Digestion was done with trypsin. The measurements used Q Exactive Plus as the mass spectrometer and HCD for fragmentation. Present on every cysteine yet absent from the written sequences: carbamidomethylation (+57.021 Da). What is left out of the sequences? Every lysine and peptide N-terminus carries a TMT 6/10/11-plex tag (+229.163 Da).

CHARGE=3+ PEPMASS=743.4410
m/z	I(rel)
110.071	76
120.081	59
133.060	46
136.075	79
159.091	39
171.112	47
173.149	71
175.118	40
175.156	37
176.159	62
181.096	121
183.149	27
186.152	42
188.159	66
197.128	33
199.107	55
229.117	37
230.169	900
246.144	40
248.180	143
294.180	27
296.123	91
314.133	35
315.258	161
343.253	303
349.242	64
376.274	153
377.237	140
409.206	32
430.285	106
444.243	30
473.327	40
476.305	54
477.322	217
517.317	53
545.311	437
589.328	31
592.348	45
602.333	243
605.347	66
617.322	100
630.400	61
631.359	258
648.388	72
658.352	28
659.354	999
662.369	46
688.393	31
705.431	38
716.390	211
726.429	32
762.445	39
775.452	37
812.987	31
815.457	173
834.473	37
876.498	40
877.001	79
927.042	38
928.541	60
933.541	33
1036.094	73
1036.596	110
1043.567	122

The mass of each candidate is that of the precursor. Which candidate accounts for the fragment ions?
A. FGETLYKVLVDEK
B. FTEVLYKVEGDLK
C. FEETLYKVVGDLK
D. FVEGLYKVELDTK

D, i.e. FVEGLYKVELDTK. Ion matches (b and y): 3 for A, 4 for B, 4 for C and 15 for D.

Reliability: 99%
What each peak is:
376.274,y1
477.322,y2
592.348,y3
705.431,y4
834.473,y5
933.541,y6
877.001,y11^2+
377.237,b1
476.305,b2
605.347,b3
662.369,b4
775.452,b5
648.388,b7^2+
762.445,b9^2+
876.498,b11^2+
349.242,a1
120.081,imm F
136.075,imm Y
230.169,intact tag